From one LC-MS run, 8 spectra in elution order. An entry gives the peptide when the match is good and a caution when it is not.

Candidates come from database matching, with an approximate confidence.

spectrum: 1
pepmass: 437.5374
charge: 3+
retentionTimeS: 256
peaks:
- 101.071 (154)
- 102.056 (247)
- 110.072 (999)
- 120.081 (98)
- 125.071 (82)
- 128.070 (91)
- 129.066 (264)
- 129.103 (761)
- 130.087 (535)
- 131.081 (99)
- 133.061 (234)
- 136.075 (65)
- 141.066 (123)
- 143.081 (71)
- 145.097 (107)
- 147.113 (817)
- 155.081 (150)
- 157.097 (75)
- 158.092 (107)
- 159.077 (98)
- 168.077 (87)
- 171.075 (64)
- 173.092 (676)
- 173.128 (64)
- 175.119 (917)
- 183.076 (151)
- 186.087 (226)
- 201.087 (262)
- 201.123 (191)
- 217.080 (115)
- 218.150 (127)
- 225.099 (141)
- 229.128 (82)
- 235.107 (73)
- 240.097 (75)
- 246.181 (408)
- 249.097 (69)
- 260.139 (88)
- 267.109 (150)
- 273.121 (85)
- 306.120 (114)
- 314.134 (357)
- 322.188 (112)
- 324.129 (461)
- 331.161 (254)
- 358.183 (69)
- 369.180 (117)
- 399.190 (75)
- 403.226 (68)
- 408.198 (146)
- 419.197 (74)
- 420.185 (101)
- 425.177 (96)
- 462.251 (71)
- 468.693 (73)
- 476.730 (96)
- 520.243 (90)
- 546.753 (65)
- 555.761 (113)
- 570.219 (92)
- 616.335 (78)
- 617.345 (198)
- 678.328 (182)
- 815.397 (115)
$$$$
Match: (+26)-SSASHHSESEVK
Match probability: 85%
Theoretical neutral mass: 1309.5899 Da | Mass error: +0.4 ppm
Interpreted peaks: E immonium = 102.056 | H immonium = 110.072 | y1-H2O = 129.103 | y1-NH3 = 130.087 | internal SA-CO = 131.081 | internal SA-H2O = 141.066 | y1 = 147.113 | internal SA = 159.077 | a2 = 173.092 | b2-H2O = 183.076 | b2 = 201.087 | internal SE = 217.080 | internal SH = 225.099 | y2 = 246.181 | y7-H2O++ = 399.190 | y7++ = 408.198 | b8++ = 425.177 | y4 = 462.251 | b9++ = 468.693 | y8++ = 476.730 | y9++ = 520.243 | y10-H2O++ = 546.753 | y10++ = 555.761 | y6 = 678.328 | y7 = 815.397

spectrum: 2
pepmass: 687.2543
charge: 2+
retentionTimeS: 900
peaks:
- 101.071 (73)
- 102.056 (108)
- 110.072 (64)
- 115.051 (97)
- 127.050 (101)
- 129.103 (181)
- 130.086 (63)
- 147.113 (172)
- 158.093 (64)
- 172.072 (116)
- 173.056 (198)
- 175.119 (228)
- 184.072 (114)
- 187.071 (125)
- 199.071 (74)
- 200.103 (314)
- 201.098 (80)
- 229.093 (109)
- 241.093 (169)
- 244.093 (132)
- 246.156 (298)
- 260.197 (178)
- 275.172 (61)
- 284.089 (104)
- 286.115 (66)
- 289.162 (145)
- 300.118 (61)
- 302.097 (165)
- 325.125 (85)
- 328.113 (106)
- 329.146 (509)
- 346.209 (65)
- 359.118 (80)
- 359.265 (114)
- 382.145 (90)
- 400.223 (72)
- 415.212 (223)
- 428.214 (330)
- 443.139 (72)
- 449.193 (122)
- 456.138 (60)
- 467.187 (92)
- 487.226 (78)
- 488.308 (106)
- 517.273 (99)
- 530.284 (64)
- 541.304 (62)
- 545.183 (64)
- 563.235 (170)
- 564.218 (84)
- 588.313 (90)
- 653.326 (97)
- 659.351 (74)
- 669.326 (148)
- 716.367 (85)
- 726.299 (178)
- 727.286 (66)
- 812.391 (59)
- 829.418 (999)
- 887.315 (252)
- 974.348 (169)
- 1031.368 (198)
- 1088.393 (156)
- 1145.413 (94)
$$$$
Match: GGGGGGGSC(cam)YN(deam)C(cam)GGR
Match probability: 95%
Theoretical neutral mass: 1372.4884 Da | Mass error: +4.1 ppm
Interpreted peaks: b2 = 115.051 | y1-NH3 = 158.093 | b3 = 172.072 | y1 = 175.119 | a4 = 201.098 | b4 = 229.093 | b5 = 286.115 | y3 = 289.162 | b6-H2O = 325.125 | b7-H2O = 382.145 | y4 = 449.193 | y5 = 564.218 | y6 = 727.286 | y7 = 887.315 | y8 = 974.348 | y9 = 1031.368 | y10 = 1088.393 | y11 = 1145.413

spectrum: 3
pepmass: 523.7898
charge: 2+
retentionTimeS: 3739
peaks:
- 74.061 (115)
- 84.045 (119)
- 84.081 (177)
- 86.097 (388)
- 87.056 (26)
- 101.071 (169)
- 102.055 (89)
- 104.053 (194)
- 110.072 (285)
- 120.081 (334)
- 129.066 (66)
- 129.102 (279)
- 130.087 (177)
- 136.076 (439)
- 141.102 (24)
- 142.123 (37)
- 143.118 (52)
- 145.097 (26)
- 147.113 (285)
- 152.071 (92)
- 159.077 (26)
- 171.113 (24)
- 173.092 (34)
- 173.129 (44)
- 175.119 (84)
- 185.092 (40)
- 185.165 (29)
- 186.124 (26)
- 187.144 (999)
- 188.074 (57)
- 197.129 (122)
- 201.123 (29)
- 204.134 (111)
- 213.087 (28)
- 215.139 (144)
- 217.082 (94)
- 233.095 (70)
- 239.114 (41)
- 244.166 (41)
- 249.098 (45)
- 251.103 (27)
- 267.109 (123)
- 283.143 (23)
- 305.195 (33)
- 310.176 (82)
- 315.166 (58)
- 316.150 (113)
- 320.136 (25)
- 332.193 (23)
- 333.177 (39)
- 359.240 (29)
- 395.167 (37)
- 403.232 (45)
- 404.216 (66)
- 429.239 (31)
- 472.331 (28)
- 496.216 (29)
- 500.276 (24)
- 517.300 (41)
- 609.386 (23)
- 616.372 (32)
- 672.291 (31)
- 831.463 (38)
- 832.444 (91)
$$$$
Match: TISEVIAQ(deam)GK
Match probability: 98%
Theoretical neutral mass: 1045.5655 Da | Mass error: -0.5 ppm
Interpreted peaks: a1 = 74.061 | E-H2O immonium = 84.045 | K-NH3 immonium = 84.081 | L/I immonium = 86.097 | E immonium = 102.055 | y1-H2O = 129.102 | y1-NH3 = 130.087 | y1 = 147.113 | internal IS-CO = 173.129 | y2-H2O = 186.124 | a2 = 187.144 | b2-H2O = 197.129 | internal IS = 201.123 | y2 = 204.134 | b2 = 215.139 | internal SE = 217.082 | y3-H2O = 315.166 | y3-NH3 = 316.150 | y3 = 333.177 | y4 = 404.216 | internal ISEV = 429.239 | y5-NH3 = 500.276 | y5 = 517.300 | y6 = 616.372 | y8 = 832.444

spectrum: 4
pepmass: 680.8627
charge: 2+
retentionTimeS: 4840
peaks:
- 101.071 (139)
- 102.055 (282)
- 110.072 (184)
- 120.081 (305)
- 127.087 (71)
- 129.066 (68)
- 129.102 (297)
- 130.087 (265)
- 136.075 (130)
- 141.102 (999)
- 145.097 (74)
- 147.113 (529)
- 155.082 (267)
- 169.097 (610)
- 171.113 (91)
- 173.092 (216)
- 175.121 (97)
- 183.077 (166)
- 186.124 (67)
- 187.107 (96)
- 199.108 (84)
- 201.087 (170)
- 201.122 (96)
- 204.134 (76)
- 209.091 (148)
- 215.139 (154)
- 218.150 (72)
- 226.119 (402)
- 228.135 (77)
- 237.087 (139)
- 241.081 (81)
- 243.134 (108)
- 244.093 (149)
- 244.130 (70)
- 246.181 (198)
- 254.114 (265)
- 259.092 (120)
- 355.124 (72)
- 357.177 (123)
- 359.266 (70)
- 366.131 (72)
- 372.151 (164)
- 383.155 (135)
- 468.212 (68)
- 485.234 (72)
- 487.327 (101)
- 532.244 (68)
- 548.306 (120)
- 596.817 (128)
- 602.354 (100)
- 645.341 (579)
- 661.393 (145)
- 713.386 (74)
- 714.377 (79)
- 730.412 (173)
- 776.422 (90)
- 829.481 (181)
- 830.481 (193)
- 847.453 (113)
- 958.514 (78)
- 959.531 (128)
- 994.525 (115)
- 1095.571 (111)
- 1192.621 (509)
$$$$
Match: APPTFADLGK(cm)SAK
Match probability: 70%
Interpreted peaks: F immonium = 120.081 | y1-H2O = 129.102 | y1-NH3 = 130.087 | a2 = 141.102 | y1 = 147.113 | b2 = 169.097 | internal LG = 171.113 | internal PT = 199.108 | y2-NH3 = 201.122 | y2 = 218.150 | internal GK(cm) = 244.130 | internal ADLG = 357.177 | internal PTFAD = 532.244 | y5 = 548.306 | y11++ = 596.817 | y12++ = 645.341 | y6 = 661.393 | y7 = 776.422 | y8 = 847.453 | y9 = 994.525 | y10 = 1095.571 | y11 = 1192.621

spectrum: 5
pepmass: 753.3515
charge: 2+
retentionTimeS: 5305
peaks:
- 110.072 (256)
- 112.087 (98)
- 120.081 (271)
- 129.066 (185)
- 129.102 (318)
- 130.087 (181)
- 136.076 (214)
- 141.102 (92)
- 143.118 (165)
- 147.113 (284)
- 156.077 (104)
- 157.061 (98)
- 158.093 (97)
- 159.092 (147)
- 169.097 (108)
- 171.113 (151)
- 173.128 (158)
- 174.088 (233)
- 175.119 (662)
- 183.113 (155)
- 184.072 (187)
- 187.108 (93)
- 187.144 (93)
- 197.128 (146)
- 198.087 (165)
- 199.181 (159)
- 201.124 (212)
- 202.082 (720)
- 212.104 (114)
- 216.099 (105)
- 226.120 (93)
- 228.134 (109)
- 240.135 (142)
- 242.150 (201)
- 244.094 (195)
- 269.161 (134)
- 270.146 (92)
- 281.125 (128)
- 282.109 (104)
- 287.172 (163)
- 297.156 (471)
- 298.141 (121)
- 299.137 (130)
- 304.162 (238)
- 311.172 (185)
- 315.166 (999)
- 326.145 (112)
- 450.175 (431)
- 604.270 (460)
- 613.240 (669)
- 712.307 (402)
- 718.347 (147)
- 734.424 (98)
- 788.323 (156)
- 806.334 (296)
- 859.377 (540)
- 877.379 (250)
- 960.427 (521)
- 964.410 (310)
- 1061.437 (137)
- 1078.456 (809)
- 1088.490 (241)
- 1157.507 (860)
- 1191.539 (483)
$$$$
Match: NSLINSAW(ox)GNEER
Match probability: 75%
Interpreted peaks: R-NH3 immonium = 112.087 | y1-NH3 = 158.093 | W immonium = 159.092 | internal SL-CO = 173.128 | a2 = 174.088 | y1 = 175.119 | internal SL-H2O = 183.113 | b2-H2O = 184.072 | internal SL = 201.124 | b2 = 202.082 | internal NE-CO = 216.099 | internal IN = 228.134 | internal NE = 244.094 | a3 = 287.172 | b3-H2O = 297.156 | b3-NH3 = 298.141 | y2 = 304.162 | b3 = 315.166 | y5 = 604.270 | y7-H2O = 859.377 | y7 = 877.379 | y8 = 964.410 | y9-NH3 = 1061.437 | y9 = 1078.456 | y10 = 1191.539

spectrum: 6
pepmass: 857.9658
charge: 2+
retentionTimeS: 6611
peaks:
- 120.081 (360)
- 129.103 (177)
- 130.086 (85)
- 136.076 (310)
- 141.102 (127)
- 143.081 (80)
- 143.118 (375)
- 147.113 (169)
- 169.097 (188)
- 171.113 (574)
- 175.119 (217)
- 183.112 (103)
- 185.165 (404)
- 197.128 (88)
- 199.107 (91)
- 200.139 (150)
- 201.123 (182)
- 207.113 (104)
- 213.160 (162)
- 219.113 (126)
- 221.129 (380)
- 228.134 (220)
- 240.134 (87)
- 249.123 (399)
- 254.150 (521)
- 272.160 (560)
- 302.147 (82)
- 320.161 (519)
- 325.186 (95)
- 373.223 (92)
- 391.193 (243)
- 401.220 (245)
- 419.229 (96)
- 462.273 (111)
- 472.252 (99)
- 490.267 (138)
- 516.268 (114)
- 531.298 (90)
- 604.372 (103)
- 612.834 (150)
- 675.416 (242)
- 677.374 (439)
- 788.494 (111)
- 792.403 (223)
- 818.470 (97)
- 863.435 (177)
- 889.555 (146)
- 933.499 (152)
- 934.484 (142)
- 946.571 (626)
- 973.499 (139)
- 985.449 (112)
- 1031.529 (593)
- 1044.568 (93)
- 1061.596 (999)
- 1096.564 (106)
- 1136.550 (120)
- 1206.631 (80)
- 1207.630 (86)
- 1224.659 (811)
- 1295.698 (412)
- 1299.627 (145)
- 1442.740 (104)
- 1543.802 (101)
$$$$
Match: AVTFAYN(deam)GTIASTLRK selected as M+1
Match probability: 90%
Theoretical neutral mass: 1712.9097 Da
Interpreted peaks: F immonium = 120.081 | y1-H2O = 129.103 | y1-NH3 = 130.086 | Y immonium = 136.076 | a2 = 143.118 | y1 = 147.113 | b2 = 171.113 | internal VT-H2O = 183.112 | internal VT = 201.123 | internal FA = 219.113 | internal TF-CO = 221.129 | internal TF = 249.123 | b3-H2O = 254.150 | b3 = 272.160 | internal TFA-H2O = 302.147 | internal TFA = 320.161 | b4-H2O = 401.220 | b4 = 419.229 | a5 = 462.273 | b5-H2O = 472.252 | b5 = 490.267 | y10++ = 531.298 | y5 = 604.372 | y11++ = 612.834 | y6 = 675.416 | y7 = 788.494 | y8 = 889.555 | y9 = 946.571 | y10-NH3 = 1044.568 | y10 = 1061.596 | y11-NH3 = 1207.630 | y11 = 1224.659 | y12 = 1295.698 | y14 = 1543.802

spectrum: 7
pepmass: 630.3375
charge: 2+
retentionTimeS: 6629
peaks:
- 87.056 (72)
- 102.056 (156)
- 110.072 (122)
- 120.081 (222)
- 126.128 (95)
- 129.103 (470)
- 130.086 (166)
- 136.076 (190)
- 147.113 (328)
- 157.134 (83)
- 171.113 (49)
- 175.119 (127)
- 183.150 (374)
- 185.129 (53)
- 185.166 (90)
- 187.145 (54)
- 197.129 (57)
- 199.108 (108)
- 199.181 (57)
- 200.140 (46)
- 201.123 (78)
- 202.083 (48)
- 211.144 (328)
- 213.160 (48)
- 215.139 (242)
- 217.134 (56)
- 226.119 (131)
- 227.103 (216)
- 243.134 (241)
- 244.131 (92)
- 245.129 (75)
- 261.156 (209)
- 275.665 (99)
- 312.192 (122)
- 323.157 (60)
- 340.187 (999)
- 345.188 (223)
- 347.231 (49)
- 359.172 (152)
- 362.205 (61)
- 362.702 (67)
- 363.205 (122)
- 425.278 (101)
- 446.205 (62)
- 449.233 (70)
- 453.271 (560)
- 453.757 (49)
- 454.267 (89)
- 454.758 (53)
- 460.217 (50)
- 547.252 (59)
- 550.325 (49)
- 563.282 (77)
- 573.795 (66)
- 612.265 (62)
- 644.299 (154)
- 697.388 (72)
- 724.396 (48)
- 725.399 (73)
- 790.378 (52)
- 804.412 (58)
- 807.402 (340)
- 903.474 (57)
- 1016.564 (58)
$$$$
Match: (+26)-IAEIPFNSTNK
Match probability: 90%
Theoretical neutral mass: 1258.6558 Da | Mass error: +3.7 ppm
Interpreted peaks: N immonium = 87.056 | E immonium = 102.056 | F immonium = 120.081 | y1-H2O = 129.103 | y1-NH3 = 130.086 | y1 = 147.113 | a2 = 183.150 | internal NS = 202.083 | b2 = 211.144 | internal EI-CO = 215.139 | internal PF-CO = 217.134 | internal EI = 243.134 | y2-NH3 = 244.131 | internal PF = 245.129 | y2 = 261.156 | a3 = 312.192 | b3 = 340.187 | internal PFN = 359.172 | y3 = 362.205 | a4 = 425.278 | internal PFNS = 446.205 | y4 = 449.233 | b4 = 453.271 | internal PFNST = 547.252 | b5 = 550.325 | y5 = 563.282 | b6 = 697.388 | y7-NH3 = 790.378 | y7 = 807.402

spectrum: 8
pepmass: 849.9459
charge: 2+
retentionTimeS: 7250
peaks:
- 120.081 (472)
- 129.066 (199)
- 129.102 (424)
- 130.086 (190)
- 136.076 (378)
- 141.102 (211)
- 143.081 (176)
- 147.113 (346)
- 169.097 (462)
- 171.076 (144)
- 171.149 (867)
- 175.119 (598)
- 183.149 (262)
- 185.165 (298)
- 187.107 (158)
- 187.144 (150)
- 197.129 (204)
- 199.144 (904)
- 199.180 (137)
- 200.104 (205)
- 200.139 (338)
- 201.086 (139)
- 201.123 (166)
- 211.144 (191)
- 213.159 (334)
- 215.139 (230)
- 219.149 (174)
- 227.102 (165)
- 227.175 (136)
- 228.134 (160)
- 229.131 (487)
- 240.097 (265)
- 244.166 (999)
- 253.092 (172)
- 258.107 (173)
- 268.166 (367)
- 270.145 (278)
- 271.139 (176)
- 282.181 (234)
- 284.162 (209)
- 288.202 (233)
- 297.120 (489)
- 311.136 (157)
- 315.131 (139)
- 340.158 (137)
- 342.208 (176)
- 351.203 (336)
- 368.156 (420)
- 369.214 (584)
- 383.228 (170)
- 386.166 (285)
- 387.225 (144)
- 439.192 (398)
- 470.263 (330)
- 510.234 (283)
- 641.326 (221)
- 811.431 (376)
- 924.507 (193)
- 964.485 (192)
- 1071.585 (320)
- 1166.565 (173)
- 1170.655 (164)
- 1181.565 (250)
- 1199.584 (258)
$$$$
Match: EQGAAAVFIGIGNPEPK selected as M+1
Match probability: 90%
Theoretical neutral mass: 1696.8784 Da
Interpreted peaks: F immonium = 120.081 | y1-H2O = 129.102 | y1-NH3 = 130.086 | y1 = 147.113 | internal GAA = 200.104 | internal GIG = 228.134 | b2-H2O = 240.097 | y2 = 244.166 | b2 = 258.107 | internal GAAA = 271.139 | b3-H2O = 297.120 | b3 = 315.131 | b4-H2O = 368.156 | b4 = 386.166 | b5-H2O = 439.192 | y4 = 470.263 | b6-H2O = 510.234 | y6 = 641.326 | y8 = 811.431 | y9 = 924.507 | y10 = 1071.585 | y11 = 1170.655

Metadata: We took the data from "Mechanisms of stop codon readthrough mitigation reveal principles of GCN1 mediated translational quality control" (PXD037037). Organisms in this study: Caenorhabditis elegans and Homo sapiens. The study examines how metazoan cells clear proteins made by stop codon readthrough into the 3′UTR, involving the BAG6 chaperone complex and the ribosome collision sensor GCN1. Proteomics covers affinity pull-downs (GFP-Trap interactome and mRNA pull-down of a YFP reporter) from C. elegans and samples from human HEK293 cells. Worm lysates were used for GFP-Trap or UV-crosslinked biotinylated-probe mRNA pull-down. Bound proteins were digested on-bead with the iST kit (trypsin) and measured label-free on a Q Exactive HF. Protein digestion was performed with trypsin. Peptides were fragmented with HCD and the spectra were recorded on Q Exactive HF.